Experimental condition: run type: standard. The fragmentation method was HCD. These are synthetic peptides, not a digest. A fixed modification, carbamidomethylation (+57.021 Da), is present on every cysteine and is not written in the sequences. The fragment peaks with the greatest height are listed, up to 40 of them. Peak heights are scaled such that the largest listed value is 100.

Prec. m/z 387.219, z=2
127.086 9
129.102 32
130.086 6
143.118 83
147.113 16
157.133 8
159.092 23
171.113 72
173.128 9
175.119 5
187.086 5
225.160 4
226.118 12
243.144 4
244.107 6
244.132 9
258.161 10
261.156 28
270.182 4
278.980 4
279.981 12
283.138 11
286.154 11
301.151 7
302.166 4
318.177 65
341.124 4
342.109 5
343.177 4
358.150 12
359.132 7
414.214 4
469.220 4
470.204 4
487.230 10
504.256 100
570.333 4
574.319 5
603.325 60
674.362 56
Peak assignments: 147.113 is y1+ | 261.156 is y2+ | 318.177 is y3+ | 504.256 is y4+ | 603.325 is y5+ | 302.166 is y5++ | 674.362 is y6+ | 171.113 is b2+ | 270.182 is b3+ | 129.102 is y1-H2O+ | 130.086 is y1-NH3+ | 243.144 is y2-H2O+ | 244.132 is y2-NH3+ | 301.151 is y3-NH3+ | 487.230 is y4-NH3+ | 143.118 is a2+ | 244.107 is internal-WG | 258.161 is internal-VW-CO | 286.154 is internal-VW | 343.177 is internal-VWG | 358.150 is internal-WGN | 414.214 is internal-AVWG | 159.092 is imm W
Sequence: VAVWGNK
ID confidence: 99%
Modifications: none
Monoisotopic mass: 772.4232 Da
Share of listed intensity explained: 85%
Backbone bonds with an ion: 6 of 6
Observed mass: 772.423 Da
Order taken from the database: none